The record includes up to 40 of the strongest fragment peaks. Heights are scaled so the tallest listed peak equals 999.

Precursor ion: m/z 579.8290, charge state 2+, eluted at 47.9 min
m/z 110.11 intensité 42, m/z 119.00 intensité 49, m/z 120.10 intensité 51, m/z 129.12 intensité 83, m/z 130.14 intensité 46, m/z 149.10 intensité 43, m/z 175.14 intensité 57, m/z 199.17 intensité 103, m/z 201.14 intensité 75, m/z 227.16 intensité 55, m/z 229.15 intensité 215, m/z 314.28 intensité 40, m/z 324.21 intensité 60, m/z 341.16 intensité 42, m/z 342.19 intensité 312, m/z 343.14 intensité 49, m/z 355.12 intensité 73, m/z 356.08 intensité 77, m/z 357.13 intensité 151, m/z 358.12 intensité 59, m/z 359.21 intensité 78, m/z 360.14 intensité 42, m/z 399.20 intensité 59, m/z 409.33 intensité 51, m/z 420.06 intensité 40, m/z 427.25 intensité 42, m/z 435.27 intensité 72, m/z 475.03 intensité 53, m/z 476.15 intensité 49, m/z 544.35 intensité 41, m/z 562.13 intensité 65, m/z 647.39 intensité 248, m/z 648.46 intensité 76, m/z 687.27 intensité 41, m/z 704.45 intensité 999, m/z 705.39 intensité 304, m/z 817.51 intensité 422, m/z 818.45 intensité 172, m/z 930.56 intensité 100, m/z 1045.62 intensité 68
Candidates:
  LDIIGPDFIR, 0.99
Modified residues: none; Molecular formula: C54H87N13O15; Error: -0.9 ppm; Intensity explained: 70%; Backbone bonds with an ion: 7 of 9; From protein: Uncharacterized protein (Ccel_1512, B8I238); Location: 876-885; Species: Ruminiclostridium cellulolyticum; Observed mass: 1157.643 Da; Order taken from the database: P6-D7, F8-I9
Peaks accounted for: 175.14 (y1) | 435.27 (y3) | 647.39 (y5) | 704.45 (y6) | 817.51 (y7) | 409.33 (y7 2+) | 930.56 (y8) | 1045.62 (y9) | 229.15 (b2) | 342.19 (b3) | 201.14 (a2) | 314.28 (a3) | 427.25 (a4) | 120.10 (F immonium) | 648.46 (y5 M+1) | 705.39 (y6 M+1) | 818.45 (y7 M+1)

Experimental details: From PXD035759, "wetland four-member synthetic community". Sample details: organism: Ruminiclostridium cellulolyticum + Desulfovibrio vulgaris + Methanospirillum hungatei + Methanosaeta concilii; strain: H10 + Hildenborough + JF-1 + GP6; material: cells (quad-culture cell pellet); medium: modified VM medium with 10 g/L cellulose. Digestion protease: trypsin. Acquisition: HCD on LTQ Orbitrap Elite. Fragment masses are of low resolution, good to about 0.5 m/z.